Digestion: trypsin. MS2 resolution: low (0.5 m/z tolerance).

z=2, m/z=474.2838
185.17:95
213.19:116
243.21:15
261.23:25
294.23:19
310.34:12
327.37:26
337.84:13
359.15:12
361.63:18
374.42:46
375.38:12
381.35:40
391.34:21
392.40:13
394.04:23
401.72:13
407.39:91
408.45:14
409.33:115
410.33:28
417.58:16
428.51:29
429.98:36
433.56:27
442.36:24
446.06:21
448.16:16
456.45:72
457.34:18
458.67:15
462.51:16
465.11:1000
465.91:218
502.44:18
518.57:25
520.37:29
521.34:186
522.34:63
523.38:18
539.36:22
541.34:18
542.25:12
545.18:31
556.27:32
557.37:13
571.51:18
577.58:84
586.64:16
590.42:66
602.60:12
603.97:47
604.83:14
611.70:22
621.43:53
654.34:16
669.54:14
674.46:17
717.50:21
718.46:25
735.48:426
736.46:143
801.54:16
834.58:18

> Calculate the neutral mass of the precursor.
The neutral mass is 946.553 Da, from (m/z − 1.00728) × 2.

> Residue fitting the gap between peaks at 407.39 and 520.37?
Delta = 112.98; match: leucine or isoleucine (L/I) (residue mass 113.08).

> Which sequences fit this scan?
IVNTLLM[Oxidation]K (99%)

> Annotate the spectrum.
  185.17 a2
  213.19 b2
  327.37 b3
  407.39 y3
  408.45 y3 13C
  465.11 p-H2O^2
  520.37 y4
  621.43 y5
  717.50 y6-H2O
  718.46 y6-NH3
  735.48 y6
  736.46 y6 13C

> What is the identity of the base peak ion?
m/z 465.11 is labelled p-H2O^2, which refers to the whole peptide after loss of water.

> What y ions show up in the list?
y3, y4, y5 and y6.